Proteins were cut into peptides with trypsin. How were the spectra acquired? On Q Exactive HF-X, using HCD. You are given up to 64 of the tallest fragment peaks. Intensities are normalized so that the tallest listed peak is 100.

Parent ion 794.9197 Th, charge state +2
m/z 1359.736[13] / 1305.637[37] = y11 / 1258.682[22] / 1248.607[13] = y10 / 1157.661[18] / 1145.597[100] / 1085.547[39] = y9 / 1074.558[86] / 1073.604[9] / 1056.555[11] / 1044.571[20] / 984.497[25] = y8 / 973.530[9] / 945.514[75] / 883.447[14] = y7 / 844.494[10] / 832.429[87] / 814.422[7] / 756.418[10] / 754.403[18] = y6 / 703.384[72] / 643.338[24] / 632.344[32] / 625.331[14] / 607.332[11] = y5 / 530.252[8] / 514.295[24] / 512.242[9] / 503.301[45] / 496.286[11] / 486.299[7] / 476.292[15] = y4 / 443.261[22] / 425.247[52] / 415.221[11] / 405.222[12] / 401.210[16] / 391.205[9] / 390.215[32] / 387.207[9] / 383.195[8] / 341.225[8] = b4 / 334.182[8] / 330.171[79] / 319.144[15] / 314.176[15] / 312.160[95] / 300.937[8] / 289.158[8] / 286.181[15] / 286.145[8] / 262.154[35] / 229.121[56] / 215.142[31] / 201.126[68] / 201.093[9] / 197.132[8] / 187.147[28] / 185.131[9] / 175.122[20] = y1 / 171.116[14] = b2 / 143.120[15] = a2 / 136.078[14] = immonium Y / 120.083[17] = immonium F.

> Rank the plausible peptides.
GLIGYTTEFMSLTR
Probability: 99%
Not ruled out: none found